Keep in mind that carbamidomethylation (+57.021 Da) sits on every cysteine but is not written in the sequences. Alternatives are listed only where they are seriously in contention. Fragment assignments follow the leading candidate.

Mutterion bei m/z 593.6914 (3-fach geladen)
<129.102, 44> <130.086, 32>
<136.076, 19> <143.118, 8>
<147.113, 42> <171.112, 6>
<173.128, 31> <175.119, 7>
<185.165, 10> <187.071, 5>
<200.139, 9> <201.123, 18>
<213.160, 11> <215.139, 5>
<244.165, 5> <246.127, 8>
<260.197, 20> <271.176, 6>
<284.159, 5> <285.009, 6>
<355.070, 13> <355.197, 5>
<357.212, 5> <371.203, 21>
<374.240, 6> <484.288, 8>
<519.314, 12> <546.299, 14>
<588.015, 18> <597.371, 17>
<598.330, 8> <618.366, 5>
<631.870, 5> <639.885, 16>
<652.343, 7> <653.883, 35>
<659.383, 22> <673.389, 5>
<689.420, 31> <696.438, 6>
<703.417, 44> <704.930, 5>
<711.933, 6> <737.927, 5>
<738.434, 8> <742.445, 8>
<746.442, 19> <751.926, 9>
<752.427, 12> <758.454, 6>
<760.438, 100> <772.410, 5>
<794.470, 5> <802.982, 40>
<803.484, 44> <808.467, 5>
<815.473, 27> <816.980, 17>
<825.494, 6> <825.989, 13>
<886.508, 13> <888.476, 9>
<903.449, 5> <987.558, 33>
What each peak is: y1 147.113, y2 260.197, y3 374.240, y7 742.445, y13²⁺ 704.930, b3 371.203, b4 484.288, b5 597.371, b6 696.438, b9²⁺ 519.314, b11²⁺ 618.366, b12²⁺ 653.883, b13²⁺ 703.417, b14²⁺ 760.438, b15²⁺ 816.980, y1-H2O 129.102, y1-NH3 130.086, y3-NH3 357.212, y12-NH3²⁺ 639.885, y15-H2O²⁺ 802.982, b14-NH3²⁺ 751.926, b15-NH3²⁺ 808.467, precursor-NH3³⁺ 588.015, int AV-CO 143.118, int AV 171.112, int LV-CO 185.165, int LV 213.160, b14-NH3²⁺ isotope 752.427, y15-H2O²⁺ isotope 803.484
Putative IDs: {"RVDLLVNARPTAVNLK": "99%"}
Formula: C78H139N25O22
Calculated mass: 1778.0527 Da
Bonds covered: 10 of 15
Order taken from the database: R1-D3, N7-R9, P10-T11

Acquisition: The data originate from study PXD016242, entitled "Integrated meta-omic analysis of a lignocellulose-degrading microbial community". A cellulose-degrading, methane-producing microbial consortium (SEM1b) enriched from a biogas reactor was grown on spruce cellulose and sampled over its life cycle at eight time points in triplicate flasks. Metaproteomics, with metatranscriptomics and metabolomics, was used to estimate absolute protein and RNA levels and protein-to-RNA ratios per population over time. The protease here was trypsin. The mass spectrometer used was Q Exactive, with HCD as the fragmentation method.